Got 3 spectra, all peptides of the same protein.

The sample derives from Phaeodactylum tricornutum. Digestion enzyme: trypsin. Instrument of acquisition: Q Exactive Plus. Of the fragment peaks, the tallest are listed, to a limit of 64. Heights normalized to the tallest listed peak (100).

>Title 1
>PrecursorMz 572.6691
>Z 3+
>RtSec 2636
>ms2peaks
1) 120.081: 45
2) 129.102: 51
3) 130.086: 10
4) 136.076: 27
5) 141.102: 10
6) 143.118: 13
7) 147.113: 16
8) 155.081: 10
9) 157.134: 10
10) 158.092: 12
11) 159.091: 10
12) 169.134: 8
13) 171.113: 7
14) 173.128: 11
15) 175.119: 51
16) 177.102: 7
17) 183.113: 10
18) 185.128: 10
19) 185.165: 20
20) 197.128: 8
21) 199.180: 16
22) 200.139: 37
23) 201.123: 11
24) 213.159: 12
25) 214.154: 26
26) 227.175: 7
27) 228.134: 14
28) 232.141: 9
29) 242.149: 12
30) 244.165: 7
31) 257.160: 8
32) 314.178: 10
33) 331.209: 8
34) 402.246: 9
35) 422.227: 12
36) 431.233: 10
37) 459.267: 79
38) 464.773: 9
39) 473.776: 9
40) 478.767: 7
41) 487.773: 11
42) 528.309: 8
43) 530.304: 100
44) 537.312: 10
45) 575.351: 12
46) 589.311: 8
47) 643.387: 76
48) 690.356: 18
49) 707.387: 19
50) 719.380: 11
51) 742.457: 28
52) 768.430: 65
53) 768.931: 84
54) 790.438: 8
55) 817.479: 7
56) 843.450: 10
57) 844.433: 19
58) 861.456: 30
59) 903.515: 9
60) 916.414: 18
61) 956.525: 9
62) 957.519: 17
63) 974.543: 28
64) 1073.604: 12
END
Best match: QLLHNTPGIVLAGAGVR 99%
Peak assignments: 175.119 [y1 +R], 331.209 [y3 +GV], 402.246 [y4 +A], 459.267 [y5 +G], 530.304 [y6 +A], 643.387 [y7 +L], 742.457 [y8 +V], 242.149 [b2 +QL], 707.387 [b6], 861.456 [b8 +PG], 431.233 [b8 2+], 974.543 [b9 +I], 487.773 [b9 2+], 1073.604 [b10 +V], 537.312 [b10 2+], 158.092 [y1-NH3], 257.160 [y2-NH3], 314.178 [y3-NH3], 589.311 [b5-NH3], 690.356 [b6-NH3], 843.450 [b8-H2O], 844.433 [b8-NH3], 422.227 [b8-H2O 2+], 956.525 [b9-H2O], 957.519 [b9-NH3], 478.767 [b9-H2O 2+], 528.309 [b10-H2O 2+], 214.154 [a2], 143.118 [internal-GI-CO], 155.081 [internal-PG], 157.134 [internal-LA-CO], 171.113 [internal-GI], 185.128 [internal-LA], 185.165 [internal-IV-CO], 199.180 [internal-LL-CO], 213.159 [internal-IV], 227.175 [internal-LL], 228.134 [internal-AGV]

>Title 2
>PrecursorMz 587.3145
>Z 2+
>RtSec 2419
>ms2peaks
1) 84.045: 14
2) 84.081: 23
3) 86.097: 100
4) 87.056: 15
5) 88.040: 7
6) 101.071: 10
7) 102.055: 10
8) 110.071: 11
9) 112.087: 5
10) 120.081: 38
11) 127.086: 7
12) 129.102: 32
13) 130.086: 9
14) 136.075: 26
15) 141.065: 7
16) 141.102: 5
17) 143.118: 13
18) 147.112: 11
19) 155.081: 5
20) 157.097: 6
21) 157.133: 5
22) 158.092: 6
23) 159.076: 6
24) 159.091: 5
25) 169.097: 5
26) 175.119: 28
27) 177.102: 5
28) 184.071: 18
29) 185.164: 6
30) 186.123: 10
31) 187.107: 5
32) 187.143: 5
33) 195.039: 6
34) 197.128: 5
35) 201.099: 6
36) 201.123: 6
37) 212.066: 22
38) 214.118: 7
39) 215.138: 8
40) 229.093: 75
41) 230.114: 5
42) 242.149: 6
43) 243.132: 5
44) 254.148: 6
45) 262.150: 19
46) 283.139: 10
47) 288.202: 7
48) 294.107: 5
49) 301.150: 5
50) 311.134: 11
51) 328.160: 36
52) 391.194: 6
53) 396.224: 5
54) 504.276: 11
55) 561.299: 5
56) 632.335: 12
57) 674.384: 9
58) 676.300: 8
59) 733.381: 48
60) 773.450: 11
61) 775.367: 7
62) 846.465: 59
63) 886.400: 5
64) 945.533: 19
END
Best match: NNVLTQLESR 99%
Peak assignments: 175.119 [y1 +R], 262.150 [y2 +S], 391.194 [y3 +E], 504.276 [y4 +L], 632.335 [y5 +Q], 733.381 [y6 +T], 846.465 [y7 +L], 945.533 [y8 +V], 229.093 [b2 +NN], 328.160 [b3 +V], 158.092 [y1-NH3], 212.066 [b2-NH3], 311.134 [b3-NH3], 87.056 [a1], 201.099 [a2], 186.123 [internal-NV-CO], 187.143 [internal-LT-CO], 197.128 [internal-LT-H2O], 214.118 [internal-NV], 215.138 [internal-LT], 230.114 [internal-TQ], 242.149 [internal-QL], 243.132 [internal-LE], 84.045 [immonium E-H2O], 86.097 [immonium L/I], 101.071 [immonium Q], 102.055 [immonium E], 112.087 [immonium R-NH3]

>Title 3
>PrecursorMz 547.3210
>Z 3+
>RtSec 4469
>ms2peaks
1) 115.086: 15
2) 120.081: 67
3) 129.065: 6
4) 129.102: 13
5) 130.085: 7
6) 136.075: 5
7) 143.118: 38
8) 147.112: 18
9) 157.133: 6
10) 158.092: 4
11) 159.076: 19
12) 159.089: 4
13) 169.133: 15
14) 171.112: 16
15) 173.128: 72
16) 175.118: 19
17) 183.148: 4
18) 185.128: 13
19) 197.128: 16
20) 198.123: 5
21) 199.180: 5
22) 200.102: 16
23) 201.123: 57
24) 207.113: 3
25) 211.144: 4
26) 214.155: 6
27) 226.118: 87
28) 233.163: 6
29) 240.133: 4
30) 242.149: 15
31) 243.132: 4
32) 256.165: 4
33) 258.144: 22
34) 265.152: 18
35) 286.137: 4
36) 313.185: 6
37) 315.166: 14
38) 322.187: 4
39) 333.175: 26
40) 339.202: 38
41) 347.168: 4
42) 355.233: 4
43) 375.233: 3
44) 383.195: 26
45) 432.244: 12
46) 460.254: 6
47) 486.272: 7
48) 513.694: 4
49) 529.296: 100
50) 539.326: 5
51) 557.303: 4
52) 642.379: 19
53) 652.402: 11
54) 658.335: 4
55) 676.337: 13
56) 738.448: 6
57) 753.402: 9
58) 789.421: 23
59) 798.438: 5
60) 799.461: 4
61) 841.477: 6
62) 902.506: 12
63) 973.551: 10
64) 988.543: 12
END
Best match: AVALLAQALLEPQFR 99%
Peak assignments: 175.118 [y1 +R], 322.187 [y2 +F], 676.337 [y5 +EPQ], 789.421 [y6 +L], 902.506 [y7 +L], 973.551 [y8 +A], 171.112 [b2 +AV], 242.149 [b3 +A], 355.233 [b4 +L], 738.448 [b8], 158.092 [y1-NH3], 143.118 [a2], 214.155 [a3], 313.185 [internal-LAQ], 120.081 [immonium F]

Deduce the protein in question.
Mitochondrial processing peptidase (PTTT1_LOCUS19723, A0A8J9X1Y6).

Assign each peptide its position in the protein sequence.
AVALLAQALLEPQFR (91-105), QLLHNTPGIVLAGAGVR (171-187), NNVLTQLESR (362-371).

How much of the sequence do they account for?
42 out of 441 residues (10%).